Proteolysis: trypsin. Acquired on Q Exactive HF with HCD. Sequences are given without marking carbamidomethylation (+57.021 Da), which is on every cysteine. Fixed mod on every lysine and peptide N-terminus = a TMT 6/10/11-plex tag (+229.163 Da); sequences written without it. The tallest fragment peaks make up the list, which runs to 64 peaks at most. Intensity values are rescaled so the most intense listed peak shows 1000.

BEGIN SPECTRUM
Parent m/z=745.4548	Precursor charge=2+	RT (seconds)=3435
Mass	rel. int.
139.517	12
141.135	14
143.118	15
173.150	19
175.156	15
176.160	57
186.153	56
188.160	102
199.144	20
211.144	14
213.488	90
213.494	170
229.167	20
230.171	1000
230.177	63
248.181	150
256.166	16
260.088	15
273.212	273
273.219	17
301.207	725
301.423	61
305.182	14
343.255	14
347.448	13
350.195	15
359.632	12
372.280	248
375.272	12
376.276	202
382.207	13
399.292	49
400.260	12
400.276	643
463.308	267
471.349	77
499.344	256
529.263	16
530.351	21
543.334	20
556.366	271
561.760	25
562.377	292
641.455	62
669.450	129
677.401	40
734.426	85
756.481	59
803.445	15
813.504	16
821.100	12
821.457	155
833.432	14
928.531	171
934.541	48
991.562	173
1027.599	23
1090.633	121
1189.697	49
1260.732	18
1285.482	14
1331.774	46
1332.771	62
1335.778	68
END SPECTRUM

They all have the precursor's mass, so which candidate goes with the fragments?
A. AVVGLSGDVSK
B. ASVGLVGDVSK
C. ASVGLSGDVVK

Choose A, AVVGLSGDVSK. b and y ions with a match: 19 for A, 11 for B and 3 for C.

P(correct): 0.99
Ion assignments: intact tag (230.171), b1 (301.207), b2 (400.276), y3 (562.377), a1 (273.212), b4 (556.366), y2 (463.308), b3 (499.344), a2 (372.280), y1 (376.276), y8 (991.562), b8 (928.531), y6 (821.457), b5 (669.450), y9 (1090.633), y5 (734.426), a3 (471.349), a5 (641.455), b6 (756.481), y10 (1189.697), y7 (934.541), y4 (677.401), b9 (1027.599), VV internal (199.144), VVG internal (256.166), b7 (813.504), y6-H2O (803.445), SGD internal (260.088)